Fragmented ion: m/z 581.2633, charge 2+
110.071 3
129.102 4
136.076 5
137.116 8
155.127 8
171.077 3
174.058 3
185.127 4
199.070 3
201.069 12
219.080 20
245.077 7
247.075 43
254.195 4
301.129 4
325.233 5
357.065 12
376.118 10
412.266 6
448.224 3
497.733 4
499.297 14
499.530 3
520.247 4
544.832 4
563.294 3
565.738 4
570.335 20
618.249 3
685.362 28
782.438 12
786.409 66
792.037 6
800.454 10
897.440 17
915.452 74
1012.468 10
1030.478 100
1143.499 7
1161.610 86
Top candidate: MDETDASSAVK[+8.0142]
Posterior probability: 99%
Mods: a heavy SILAC label on K11
Calculated monoisotopic mass: 1160.5111 Da
Error: +0.8 ppm
What each peak is: {"y10": 1030.48, "y9": 915.45, "y8": 786.41, "b2": 247.08, "y7": 685.36, "a2": 219.08, "y6": 570.34, "y9-H2O": 897.44, "y5": 499.30, "y10-H2O": 1012.47, "b3": 376.12, "y1": 155.13, "y1-H2O": 137.12, "int DE": 245.08, "y4": 412.27, "y3": 325.23, "y2": 254.20}

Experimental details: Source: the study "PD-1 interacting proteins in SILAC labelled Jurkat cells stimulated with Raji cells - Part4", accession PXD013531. The sample under study is from Homo sapiens. The sample: strain: Jurkat T cells with heavy-labelled Raji B cells; material: PD-1-OST affinity-purified complexes from cell lysate; extract: Strep-Tactin affinity purification. The sample was digested using trypsin. Spectrometer: Orbitrap Fusion Lumos. Processing: isotope clusters collapsed and converted to charge 1; other peaks left as measured.